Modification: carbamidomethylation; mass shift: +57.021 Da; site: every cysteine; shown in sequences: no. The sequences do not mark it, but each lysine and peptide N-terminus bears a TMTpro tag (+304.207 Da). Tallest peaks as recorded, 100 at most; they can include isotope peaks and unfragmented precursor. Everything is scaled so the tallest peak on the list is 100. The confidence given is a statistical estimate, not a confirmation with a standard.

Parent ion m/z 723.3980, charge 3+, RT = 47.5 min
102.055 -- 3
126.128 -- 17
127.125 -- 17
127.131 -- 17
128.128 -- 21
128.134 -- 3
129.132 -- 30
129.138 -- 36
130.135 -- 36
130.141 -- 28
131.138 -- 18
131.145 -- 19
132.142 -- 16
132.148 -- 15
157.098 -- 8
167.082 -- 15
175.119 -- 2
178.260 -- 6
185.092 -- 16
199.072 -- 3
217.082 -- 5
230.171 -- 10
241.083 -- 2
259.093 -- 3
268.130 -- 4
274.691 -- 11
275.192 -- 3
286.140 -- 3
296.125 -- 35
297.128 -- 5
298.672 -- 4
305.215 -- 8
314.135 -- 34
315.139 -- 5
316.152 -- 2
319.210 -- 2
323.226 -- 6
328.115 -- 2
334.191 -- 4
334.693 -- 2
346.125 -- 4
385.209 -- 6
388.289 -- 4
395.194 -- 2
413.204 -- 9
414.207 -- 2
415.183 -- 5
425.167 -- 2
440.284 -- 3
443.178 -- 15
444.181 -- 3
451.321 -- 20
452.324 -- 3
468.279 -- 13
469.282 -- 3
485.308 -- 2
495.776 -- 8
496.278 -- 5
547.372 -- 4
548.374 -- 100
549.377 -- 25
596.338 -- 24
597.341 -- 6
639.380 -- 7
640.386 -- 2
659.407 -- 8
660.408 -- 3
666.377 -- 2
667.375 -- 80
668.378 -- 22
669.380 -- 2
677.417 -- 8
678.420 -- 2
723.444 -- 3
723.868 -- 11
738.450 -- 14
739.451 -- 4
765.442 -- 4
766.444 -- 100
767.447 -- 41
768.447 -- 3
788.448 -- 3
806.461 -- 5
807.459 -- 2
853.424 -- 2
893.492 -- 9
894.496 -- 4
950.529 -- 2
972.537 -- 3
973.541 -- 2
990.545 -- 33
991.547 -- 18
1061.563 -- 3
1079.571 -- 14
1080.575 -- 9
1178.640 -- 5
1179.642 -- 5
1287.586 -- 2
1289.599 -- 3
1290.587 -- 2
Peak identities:
m/z 451.321: y1
m/z 548.374: y2
m/z 274.691: y2++
m/z 677.417: y3
m/z 806.461: y4
m/z 893.492: y5
m/z 990.545: y6
m/z 495.776: y6++
m/z 468.279: b1
m/z 596.338: b2
m/z 667.375: b3
m/z 766.444: b4
m/z 950.529: b6
m/z 1079.571: b7
m/z 1178.640: b8
m/z 659.407: y3-H2O
m/z 788.448: y4-H2O
m/z 972.537: y6-H2O
m/z 1061.563: b7-H2O
m/z 440.284: a1
m/z 639.380: a3
m/z 738.450: a4
m/z 157.098: int PS-CO
m/z 167.082: int PS-H2O
m/z 185.092: int PS
m/z 199.072: int SE-H2O
m/z 217.082: int SE
m/z 241.083: int EE-H2O
m/z 259.093: int EE
m/z 296.125: int PSE-H2O
m/z 314.135: int PSE
m/z 316.152: int SEV
m/z 328.115: int SEE-H2O
m/z 346.125: int SEE
m/z 413.204: int VPSE
m/z 443.178: int PSEE
m/z 102.055: imm. E
m/z 305.215: whole tag
m/z 126.128: tag reporter
m/z 127.125: tag reporter
m/z 127.131: tag reporter
m/z 128.128: tag reporter
m/z 128.134: tag reporter
m/z 129.132: tag reporter
m/z 129.138: tag reporter
m/z 130.135: tag reporter
m/z 130.141: tag reporter
m/z 131.138: tag reporter
m/z 131.145: tag reporter
m/z 132.142: tag reporter
m/z 132.148: tag reporter
m/z 275.192: y2++ M+1
m/z 297.128: int PSE-H2O M+1
m/z 315.139: int PSE M+1
m/z 414.207: int VPSE M+1
m/z 444.181: int PSEE M+1
m/z 452.324: y1 M+1
m/z 469.282: b1 M+1
m/z 496.278: y6++ M+1
m/z 549.377: y2 M+1
m/z 597.341: b2 M+1
m/z 640.386: a3 M+1
m/z 660.408: y3-H2O M+1
m/z 668.378: b3 M+1
m/z 669.380: b3 M+2
m/z 678.420: y3 M+1
m/z 739.451: a4 M+1
m/z 767.447: b4 M+1
m/z 768.447: b4 M+2
m/z 807.459: y4 M+1
m/z 894.496: y5 M+1
m/z 973.541: y6-H2O M+1
m/z 991.547: y6 M+1
m/z 1080.575: b7 M+1
m/z 1179.642: b8 M+1
Proposed sequence: YQAVPSEVPSEEPK (confidence 99%)
Modified residues: only the fixed ones; Bond coverage: 12 of 13; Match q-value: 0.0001; Neutral mass: 2167.172 Da; Order taken from the database: P5-S6

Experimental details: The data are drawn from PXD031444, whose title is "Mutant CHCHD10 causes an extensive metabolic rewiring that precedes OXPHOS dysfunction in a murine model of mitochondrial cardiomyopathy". Sample from Mus musculus. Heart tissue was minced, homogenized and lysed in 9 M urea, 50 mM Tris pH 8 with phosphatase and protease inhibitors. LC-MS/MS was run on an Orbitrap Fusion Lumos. Recorded for this sample: material: heart. Protein cleavage by trypsin. The measurements used Orbitrap Fusion Lumos as the mass spectrometer and HCD for fragmentation.